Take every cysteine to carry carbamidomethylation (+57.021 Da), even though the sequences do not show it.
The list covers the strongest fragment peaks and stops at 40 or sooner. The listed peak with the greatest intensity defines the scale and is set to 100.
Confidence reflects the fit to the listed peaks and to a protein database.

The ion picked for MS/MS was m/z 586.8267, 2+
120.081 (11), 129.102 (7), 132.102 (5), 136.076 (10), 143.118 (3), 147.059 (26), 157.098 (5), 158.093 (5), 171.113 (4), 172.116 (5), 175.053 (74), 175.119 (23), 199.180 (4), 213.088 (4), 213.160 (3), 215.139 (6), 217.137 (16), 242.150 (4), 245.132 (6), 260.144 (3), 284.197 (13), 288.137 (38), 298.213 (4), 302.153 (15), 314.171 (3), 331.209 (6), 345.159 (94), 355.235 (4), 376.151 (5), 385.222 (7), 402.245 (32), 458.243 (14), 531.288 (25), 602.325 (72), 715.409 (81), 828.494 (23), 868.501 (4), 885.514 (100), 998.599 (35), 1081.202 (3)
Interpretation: (+43.01)-MIGLLAEAGVR
Match confidence: confident
Alternative assignments: n/a
Formula: C50H89N15O15S
Monoisotopic mass: 1171.6383 Da
Intensity explained: 87%
Backbone bonds with an ion: 9 of 10
Order not shown by the fragments: G9-V10
Ions assigned:
mz,ion
129.102,int(GV-CO)
143.118,int(IG-CO)
147.059,a1
157.098,int(GV)
158.093,y1-NH3
171.113,int(IG)
175.053,b1
175.119,y1
260.144,a2
284.197,int(IGL)
288.137,b2
298.213,int(LLA)
314.171,int(LAE)
331.209,y3
345.159,b3
355.235,int(GLLA)
385.222,y4-NH3
402.245,y4
458.243,b4
531.288,y5
602.325,y6
715.409,y7
828.494,y8
885.514,y9
998.599,y10

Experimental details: In terms of species, the sample is from Homo sapiens. Sample details: clinical group: histologically normal; time: adult; material: monocytes; extract: basic reversed-phase peptide fractionation; method: basic reversed-phase fractionation, LTQ Orbitrap Elite; fraction: 05. Tandem mass spectra were obtained by HCD.